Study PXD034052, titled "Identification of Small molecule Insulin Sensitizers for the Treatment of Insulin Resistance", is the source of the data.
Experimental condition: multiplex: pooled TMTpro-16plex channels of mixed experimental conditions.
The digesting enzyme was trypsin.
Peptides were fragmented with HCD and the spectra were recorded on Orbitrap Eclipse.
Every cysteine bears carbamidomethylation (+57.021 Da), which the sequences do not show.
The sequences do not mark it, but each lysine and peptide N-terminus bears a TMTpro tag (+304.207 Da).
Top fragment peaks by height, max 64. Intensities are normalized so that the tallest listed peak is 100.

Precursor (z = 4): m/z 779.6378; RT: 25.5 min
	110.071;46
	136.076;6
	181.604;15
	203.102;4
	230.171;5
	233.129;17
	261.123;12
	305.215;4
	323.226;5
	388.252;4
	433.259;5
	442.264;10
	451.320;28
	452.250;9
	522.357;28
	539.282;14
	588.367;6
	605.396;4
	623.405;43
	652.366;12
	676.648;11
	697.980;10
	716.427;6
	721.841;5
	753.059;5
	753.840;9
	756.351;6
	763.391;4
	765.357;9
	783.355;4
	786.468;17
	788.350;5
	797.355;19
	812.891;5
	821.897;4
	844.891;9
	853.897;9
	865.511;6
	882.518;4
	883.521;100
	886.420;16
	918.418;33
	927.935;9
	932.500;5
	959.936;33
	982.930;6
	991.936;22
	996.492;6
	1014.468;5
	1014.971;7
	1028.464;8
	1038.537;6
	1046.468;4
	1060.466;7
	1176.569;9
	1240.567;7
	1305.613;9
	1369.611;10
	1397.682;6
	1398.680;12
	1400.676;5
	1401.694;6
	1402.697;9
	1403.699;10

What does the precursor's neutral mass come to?
3114.522 Da; that is (m/z − 1.00728) times 4.

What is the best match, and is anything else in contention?
M(ox)SLQTDEDEHSIEM(ox)HLPYTAK
Confidence: 99%

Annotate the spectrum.
451.320 -> y1, 522.357 -> y2, 623.405 -> y3, 786.468 -> y4, 883.521 -> y5, 442.264 -> y5++, 452.250 -> b1, 539.282 -> b2, 652.366 -> b3, 996.492 -> b6, 1240.567 -> b8, 1369.611 -> b9, 753.840 -> b10++, 797.355 -> b11++, 853.897 -> b12++, 918.418 -> b13++, 991.936 -> b14++, 1060.466 -> b15++, 605.396 -> y3-H2O, 865.511 -> y5-H2O, 433.259 -> y5-H2O++, 588.367 -> b3-CH4SO, 716.427 -> b4-CH4SO, 932.500 -> b6-CH4SO, 1176.569 -> b8-CH4SO, 1305.613 -> b9-CH4SO, 788.350 -> b11-H2O++, 844.891 -> b12-H2O++, 982.930 -> b14-H2O++, 233.129 -> internal-PY-CO, 261.123 -> internal-PY, 110.071 -> immonium H, 136.076 -> immonium Y, 305.215 -> intact tag

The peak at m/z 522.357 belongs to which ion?
At m/z 522.357 the ion is y2, which denotes the last 2 residues (AK), charge 1+.

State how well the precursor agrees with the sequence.
Against the calculated m/z of 779.6357, the error is +2.8 ppm.

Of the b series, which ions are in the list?
b1, b2, b3, b6, b8, b9, b10, b11, b12, b13, b14 and b15.